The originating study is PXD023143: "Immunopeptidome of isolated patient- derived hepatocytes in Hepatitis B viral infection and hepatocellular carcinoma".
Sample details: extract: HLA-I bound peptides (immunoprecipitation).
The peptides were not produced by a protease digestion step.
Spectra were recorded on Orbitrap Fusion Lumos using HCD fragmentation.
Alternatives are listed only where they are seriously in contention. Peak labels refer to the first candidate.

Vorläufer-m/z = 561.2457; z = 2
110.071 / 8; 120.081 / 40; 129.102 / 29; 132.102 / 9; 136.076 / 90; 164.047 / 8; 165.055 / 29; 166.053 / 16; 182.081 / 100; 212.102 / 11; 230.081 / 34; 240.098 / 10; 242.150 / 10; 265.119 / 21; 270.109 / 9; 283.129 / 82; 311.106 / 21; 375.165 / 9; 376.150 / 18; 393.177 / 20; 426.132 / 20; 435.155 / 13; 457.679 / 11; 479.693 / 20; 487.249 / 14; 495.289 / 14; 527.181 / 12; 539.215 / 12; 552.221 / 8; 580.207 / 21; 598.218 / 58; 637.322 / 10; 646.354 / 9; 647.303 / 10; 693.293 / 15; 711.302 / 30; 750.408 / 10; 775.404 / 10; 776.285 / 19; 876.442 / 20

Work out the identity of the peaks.
y1 (182.081) | y2 (283.129) | b2 (311.106) | b3 (426.132) | b4 (527.181) | b5 (598.218) | b6 (711.302) | y2-H2O (265.119) | y3-H2O (393.177) | b5-H2O (580.207) | b6-CH4SO (647.303) | b6-H2O (693.293) | IQ internal (242.150) | M[+15.9949]DTA internal (435.155) | immonium Y (136.076)

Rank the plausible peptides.
YM[+15.9949]DTAIQTY
Conf.: 99%

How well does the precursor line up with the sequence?
+1.9 ppm, based on a calculated m/z of 561.2446.

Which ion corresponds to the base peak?
The peak at m/z 182.081 comes from y1, that is, the last residue (Y), charge 1+.

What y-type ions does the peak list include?
y1 and y2.

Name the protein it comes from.
Trafficking protein particle complex subunit 8 (TRAPPC8, Q9Y2L5), residues 484 to 492.